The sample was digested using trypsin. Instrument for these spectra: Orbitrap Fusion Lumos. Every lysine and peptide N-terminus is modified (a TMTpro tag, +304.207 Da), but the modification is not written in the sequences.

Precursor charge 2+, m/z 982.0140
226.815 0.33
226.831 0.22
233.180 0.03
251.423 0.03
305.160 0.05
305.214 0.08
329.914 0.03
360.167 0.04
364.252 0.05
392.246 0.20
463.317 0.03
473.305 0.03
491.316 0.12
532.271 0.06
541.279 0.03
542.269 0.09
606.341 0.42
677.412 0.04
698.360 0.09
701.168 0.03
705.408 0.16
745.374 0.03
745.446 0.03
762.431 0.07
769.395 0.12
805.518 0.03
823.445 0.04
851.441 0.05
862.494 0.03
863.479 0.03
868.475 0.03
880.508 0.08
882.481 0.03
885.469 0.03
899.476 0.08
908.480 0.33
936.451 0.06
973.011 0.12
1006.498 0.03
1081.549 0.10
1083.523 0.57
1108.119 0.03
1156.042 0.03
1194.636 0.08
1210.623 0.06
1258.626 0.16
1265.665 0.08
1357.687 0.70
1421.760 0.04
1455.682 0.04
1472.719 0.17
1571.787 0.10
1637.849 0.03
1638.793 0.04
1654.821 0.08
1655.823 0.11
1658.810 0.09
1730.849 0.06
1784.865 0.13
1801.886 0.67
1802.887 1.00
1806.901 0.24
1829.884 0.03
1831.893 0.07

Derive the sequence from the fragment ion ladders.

Precursor record: m/z 982.0140 | charge 2+ | neutral mass 1962.013 Da.

y ladder (C-terminus first), start = water + proton (19.018):
y ion 542.269: +523.251 = an unread stretch
y ion 698.360: +156.091 = possibly R, or G + V
y ion 769.395: +71.035 = A
y ion 882.481: +113.086 = L/I
y ion 1258.626: +376.145 = an unread stretch
y ion 1357.687: +99.061 = V
y ion 1472.719: +115.032 = D
y ion 1571.787: +99.068 = V
Final y -> MH+: 391.23 = S with the terminal +304.21

b ions read from the N-terminal end; the starting point is a proton (1.007):
b1 392.246: +391.239 = S with the terminal +304.21
b2 491.316: +99.070 = V
b3 606.341: +115.025 = D
b4 705.408: +99.067 = V
b5 762.431: +57.023 = G
b6 863.479: +101.048 = T
b ion 1081.549: +218.070 = possibly A + M(+15.99), or M + S
b ion 1194.636: +113.087 = L/I
b ion 1265.665: +71.029 = A
b ion 1421.760: +156.095 = possibly R, or G + V
MH+ - H2O - last b ion: 523.25 = an unread stretch

Reading, N- to C-terminus: SVDVGT[218.070]LA[156.095][523.251] (unresolved stretches are given as masses). L stands for leucine or isoleucine, which have the same mass.

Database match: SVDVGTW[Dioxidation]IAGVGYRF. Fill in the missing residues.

Gap 218.070 -> W[Dioxidation] (218.069)
Gap 156.095 -> GV (156.090)
Gap 523.251 -> GYRF (523.254)
Total: 1962.017 Da calculated, 1962.013 Da from the precursor.

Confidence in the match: 90%
Fragment annotation:
  305.160 y2-NH3+
  305.214 intact tag
  364.252 a1+
  392.246 b1+
  463.317 a2+
  473.305 b2-H2O+
  491.316 b2+
  542.269 y4+
  606.341 b3+
  677.412 a4+
  698.360 y6+
  705.408 b4+
  762.431 b5+
  769.395 y7+
  863.479 b6+
  882.481 y8+
  899.476 b14++
  973.011 precursor-H2O++
  1081.549 b7+
  1083.523 y9-NH3+
  1194.636 b8+
  1258.626 y11+
  1265.665 b9+
  1357.687 y12+
  1421.760 b11+
  1455.682 y13-NH3+
  1472.719 y13+
  1571.787 y14+